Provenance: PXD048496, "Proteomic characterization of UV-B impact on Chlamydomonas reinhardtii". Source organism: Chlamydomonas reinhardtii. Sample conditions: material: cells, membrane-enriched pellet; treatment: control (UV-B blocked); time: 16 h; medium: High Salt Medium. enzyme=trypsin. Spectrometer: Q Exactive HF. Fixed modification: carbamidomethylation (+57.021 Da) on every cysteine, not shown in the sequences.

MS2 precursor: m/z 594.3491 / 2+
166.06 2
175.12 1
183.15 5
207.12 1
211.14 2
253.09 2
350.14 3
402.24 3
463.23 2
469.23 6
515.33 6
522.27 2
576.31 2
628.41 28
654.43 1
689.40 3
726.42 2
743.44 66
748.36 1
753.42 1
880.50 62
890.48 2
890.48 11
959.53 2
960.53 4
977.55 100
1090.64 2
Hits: {"PLPHDLLLNR": "99%"}
PTMs: none; Elemental formula: C54H90N16O14; Calculated mass: 1186.6822 Da; Precursor error: +1.2 ppm; Explained intensity: 91%; Bond coverage: 8 of 9; Precursor neutral mass: 1186.684 Da; Cleavage: one end was not made by the enzyme
Peak assignments: {"y8": 977.55, "y6": 743.44, "y7": 880.50, "y5": 628.41, "y4": 515.33, "a2": 183.15, "y8-NH3": 960.53, "internal PHDLLL": 689.40, "y3": 402.24, "internal PHD": 350.14, "y8-H2O": 959.53, "internal LPHD": 463.23, "internal PHDLL": 576.31, "y6-NH3": 726.42, "y9": 1090.64, "internal HD": 253.09, "b2": 211.14, "y1": 175.12}